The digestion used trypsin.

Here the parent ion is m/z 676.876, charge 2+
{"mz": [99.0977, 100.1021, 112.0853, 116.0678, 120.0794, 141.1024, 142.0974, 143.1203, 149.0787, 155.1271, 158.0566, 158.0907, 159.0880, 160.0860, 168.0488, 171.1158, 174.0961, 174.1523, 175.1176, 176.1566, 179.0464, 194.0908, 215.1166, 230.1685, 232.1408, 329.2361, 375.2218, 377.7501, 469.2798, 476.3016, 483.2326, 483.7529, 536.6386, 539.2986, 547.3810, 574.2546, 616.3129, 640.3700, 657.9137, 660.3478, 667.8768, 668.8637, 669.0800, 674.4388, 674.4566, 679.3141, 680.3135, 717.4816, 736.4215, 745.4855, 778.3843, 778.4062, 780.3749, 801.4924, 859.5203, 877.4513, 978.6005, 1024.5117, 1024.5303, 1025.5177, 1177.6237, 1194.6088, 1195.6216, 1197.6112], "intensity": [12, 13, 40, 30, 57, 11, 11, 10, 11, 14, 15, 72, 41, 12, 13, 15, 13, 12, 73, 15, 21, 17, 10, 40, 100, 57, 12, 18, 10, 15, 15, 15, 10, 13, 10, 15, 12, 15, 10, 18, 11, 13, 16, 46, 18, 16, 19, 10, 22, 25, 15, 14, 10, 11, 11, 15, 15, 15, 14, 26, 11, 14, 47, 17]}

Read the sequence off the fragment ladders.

Precursor neutral mass is 1351.737 Da (m/z 676.876, charge state 2+).

Start at 19.018 (water plus a proton) and follow the y series from the C-terminus:
y1 175.1176: +156.0998 = R
y2 232.1408: +57.0232 = G
y? 679.3141: +447.1733 = an unresolved gap
y? 778.3843: +99.0702 = V
y? 877.4513: +99.0670 = V
y? 1024.5303: +147.0790 = F
Taking the last y ion from MH+ leaves 328.21 = V with the terminal +229.16

b series (read from the N-terminus; start 1.007, a proton):
b1 329.2361: +328.2288 = V with the terminal +229.16
b2 476.3016: +147.0655 = F
b4 674.4388: +198.1372 = a mass that would fit V + V
b5 745.4855: +71.0467 = A
b? 859.5203: +114.0348 = a mass that would fit N, or G + G

Between the cleavages of b 859.5203 and y 232.1408, by the precursor mass: 262.09 = a gap that fits D + F, or M + M (order open)

So far the sequence reads [TMT6plex]-VFVVA<gap 114.0348><gap 262.09>GR, with masses in place of the unread parts.

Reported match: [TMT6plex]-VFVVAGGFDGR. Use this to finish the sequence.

GG weighs 114.043, for the gap of 114.0348.
FD weighs 262.095, for the gap of 262.09.
Total: 1351.745 Da calculated, 1351.737 Da from the precursor.

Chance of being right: 0.99
Assignments: immonium R-NH3 (112.0853), immonium F (120.0794), y(1)-NH3+ (158.0907), y(1)+ (175.1176), y(2)-NH3+ (215.1166), tag ion (230.1685), y(2)+ (232.1408), b(1)+ (329.2361), b(2)+ (476.3016), a(3)+ (547.3810), precursor-H2O++ (667.8768), b(4)+ (674.4388), y(7)+ (679.3141), a(5)+ (717.4816), b(5)+ (745.4855), y(8)+ (778.3843), b(7)+ (859.5203), y(9)+ (877.4513), y(10)+ (1024.5303)